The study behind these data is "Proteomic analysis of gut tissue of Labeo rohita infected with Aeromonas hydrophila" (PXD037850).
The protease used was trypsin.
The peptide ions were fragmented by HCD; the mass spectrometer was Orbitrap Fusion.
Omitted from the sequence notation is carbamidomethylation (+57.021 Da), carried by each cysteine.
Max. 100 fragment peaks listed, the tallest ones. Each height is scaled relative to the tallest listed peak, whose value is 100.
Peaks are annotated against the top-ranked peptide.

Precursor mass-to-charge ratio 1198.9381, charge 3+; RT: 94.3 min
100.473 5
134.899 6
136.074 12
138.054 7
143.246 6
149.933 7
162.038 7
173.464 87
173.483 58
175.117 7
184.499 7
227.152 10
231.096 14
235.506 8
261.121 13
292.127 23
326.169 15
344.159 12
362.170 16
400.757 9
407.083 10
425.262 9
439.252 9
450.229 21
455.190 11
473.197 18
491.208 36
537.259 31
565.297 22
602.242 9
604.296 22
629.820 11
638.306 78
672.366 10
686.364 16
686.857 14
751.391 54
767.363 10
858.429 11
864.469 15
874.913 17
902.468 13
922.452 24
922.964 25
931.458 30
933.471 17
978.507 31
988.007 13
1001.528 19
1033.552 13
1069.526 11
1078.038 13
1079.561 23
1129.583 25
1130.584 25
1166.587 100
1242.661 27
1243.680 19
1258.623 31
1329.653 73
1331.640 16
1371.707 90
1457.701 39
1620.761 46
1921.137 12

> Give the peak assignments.
136.074: imm(Y), 175.117: y1, 231.096: int TE, 261.121: int PY, 292.127: int YQ, 326.169: int PEV, 344.159: int PYT-H2O, 362.170: int PYT, 439.252: b4, 450.229: y4, 455.190: int YQY, 491.208: int EPYT, 537.259: y5, 565.297: b11^2, 638.306: y6, 686.364: b13^2, 751.391: y7, 858.429: b16-NH3^2, 864.469: y8, 902.468: b9, 922.452: b17-H2O^2, 922.964: b17-NH3^2, 931.458: b17^2, 978.507: y9, 988.007: b18^2, 1001.528: b10, 1069.526: b19^2, 1079.561: y10, 1129.583: b11, 1130.584: b11 iso1, 1166.587: y11, 1242.661: b12, 1258.623: b22^2, 1329.653: y12, 1371.707: b13, 1457.701: y13, 1620.761: y14

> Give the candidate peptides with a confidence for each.
IPEVPHGATVQIEPYTEIYQYSTNLITSSSTR 99%

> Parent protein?
Nidogen-1 (ROHU_031438, A0A498LVN4), residues 516 to 547 (not unique: other genes encoding it, 1).

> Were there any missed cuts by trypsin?
Missed sites: 0.